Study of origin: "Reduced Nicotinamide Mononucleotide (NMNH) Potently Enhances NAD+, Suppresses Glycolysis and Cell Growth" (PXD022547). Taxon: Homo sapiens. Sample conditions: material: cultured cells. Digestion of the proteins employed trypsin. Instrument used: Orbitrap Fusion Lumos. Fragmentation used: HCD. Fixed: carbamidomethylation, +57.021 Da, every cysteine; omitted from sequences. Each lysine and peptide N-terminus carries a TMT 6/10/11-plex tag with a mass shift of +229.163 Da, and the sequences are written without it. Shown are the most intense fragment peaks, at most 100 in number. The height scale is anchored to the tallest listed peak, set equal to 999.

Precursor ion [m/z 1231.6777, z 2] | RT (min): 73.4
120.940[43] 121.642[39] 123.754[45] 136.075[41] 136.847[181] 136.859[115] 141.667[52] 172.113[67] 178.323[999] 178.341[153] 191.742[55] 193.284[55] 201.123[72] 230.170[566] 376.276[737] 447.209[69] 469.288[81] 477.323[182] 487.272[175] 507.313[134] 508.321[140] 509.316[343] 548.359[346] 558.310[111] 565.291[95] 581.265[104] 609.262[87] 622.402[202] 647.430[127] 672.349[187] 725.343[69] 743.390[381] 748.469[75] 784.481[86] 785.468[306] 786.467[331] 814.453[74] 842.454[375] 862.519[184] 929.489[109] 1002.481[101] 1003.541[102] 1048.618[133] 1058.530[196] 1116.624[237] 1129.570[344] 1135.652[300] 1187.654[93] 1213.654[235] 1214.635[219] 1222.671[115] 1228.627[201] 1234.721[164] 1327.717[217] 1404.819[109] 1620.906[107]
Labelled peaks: y1+ at 376.28, y2+ at 477.32, y3+ at 548.36, y4+ at 647.43, y5+ at 748.47, y6+ at 862.52, y8+ at 1048.62, y9+ at 1135.65, y10+ at 1234.72, y12+ at 1404.82, y14+ at 1620.91, b2+ at 487.27, b3+ at 558.31, b4+ at 672.35, b5+ at 743.39, b6+ at 842.45, b7+ at 929.49, b8+ at 1058.53, b9+ at 1129.57, b10+ at 1228.63, b11+ at 1327.72, prec-H2O++ at 1222.67, internal TV at 201.12, whole tag at 230.17
Candidates: {"EQANAVSEAVVSSVNTVATK": "99%"}
Modifications: only the fixed ones; Calculated mass: 2461.3430 Da; Precursor mass error: -0.9 ppm; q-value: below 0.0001; Source protein: Gamma-synuclein (SNCG, O76070); Taxon: Homo sapiens